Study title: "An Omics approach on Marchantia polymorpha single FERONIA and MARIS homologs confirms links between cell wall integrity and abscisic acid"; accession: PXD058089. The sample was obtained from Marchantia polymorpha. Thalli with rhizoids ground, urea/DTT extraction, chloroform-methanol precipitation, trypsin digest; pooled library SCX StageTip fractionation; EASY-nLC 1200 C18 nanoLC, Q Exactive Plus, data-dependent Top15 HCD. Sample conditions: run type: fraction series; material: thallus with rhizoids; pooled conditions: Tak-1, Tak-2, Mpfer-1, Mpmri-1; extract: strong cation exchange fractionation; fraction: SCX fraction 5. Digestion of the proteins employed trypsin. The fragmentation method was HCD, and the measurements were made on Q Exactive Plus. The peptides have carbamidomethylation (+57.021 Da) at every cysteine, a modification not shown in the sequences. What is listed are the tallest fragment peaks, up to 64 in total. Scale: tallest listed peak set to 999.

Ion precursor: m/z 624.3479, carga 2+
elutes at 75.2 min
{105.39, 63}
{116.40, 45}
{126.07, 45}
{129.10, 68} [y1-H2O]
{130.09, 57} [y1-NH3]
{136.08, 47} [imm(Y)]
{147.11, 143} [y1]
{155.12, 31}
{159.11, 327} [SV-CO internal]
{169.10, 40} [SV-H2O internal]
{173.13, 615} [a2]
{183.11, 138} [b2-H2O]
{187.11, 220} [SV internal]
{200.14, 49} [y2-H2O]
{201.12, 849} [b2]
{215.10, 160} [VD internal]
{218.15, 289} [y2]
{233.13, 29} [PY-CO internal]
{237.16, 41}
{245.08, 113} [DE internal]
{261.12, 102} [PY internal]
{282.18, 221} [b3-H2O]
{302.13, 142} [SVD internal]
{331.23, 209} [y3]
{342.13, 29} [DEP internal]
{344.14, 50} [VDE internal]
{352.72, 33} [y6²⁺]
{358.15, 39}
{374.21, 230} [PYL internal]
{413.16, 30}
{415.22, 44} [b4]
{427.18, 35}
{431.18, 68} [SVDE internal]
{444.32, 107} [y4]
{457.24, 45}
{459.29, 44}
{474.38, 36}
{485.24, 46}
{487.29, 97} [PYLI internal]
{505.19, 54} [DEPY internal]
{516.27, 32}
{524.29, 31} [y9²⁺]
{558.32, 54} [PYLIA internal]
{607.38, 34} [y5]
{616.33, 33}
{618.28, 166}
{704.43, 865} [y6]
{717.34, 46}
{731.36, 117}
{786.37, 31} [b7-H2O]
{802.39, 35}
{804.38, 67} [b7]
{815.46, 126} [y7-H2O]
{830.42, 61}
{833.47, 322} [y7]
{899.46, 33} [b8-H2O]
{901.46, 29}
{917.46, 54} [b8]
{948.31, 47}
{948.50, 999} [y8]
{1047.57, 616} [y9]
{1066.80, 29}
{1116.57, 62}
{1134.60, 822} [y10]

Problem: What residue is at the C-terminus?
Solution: K, lysine.

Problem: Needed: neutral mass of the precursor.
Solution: M = (m/z − 1.00728) × 2 = 1246.681 Da.

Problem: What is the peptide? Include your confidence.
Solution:
* ISVDEPYLIAK: 0.99

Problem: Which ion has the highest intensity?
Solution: m/z 948.50 = y8; the last 8 residues (DEPYLIAK), charge 1+.

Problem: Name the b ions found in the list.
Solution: b2, b4, b7 and b8.

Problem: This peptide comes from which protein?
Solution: Prokaryotic-type class I peptide chain release factors domain-containing protein (AXG93_2931s1460, A0A176VWX4), residues 71 to 81.

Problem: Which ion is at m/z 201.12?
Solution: m/z 201.12 = b2; the first 2 residues (IS), charge 1+.